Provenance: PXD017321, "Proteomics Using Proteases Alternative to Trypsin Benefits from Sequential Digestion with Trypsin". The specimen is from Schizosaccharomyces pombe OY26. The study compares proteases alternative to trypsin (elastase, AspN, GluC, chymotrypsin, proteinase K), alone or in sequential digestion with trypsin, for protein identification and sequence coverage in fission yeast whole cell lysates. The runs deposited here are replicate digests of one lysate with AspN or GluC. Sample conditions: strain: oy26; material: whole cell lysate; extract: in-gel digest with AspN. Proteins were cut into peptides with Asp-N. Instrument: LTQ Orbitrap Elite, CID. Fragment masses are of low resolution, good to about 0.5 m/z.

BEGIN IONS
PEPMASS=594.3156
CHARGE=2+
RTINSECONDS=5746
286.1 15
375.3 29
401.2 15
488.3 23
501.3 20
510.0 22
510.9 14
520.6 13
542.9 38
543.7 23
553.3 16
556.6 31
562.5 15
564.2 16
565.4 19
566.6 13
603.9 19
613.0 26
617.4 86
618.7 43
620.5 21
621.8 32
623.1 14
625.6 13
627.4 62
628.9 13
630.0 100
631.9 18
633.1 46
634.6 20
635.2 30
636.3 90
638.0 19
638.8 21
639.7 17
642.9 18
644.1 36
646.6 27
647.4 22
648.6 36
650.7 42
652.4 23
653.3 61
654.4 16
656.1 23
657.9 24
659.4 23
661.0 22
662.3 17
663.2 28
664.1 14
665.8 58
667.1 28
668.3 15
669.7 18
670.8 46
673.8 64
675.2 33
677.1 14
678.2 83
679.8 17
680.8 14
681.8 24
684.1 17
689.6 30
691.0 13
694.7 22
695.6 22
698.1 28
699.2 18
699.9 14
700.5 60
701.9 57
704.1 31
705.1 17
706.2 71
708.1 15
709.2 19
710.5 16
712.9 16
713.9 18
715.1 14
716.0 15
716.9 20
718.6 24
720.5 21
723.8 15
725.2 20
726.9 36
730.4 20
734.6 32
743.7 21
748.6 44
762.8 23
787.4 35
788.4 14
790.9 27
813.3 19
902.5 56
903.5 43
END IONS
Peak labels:
y3: 375.3
y4: 488.3
y5: 617.4
y6: 730.4
y7: 787.4
y8: 902.5
b3: 286.1
b4: 401.2
b7: 700.5
b8: 813.3
b6-H2O: 553.3
y7 13C: 788.4
Rank 1: DAVDGIELSLR, 0.90
Modified residues: none
Calculated monoisotopic mass: 1186.6194 Da
Precursor mass error: -2.3 ppm
Intensity explained: 14%
Backbone bonds with an ion: 6 of 10
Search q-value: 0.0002
Source protein: RNA polymerase II-associated protein 1 homolog (SPAC664.03, Q9US06)
Order not fixed by the main ion series: D1-V3, S9-R11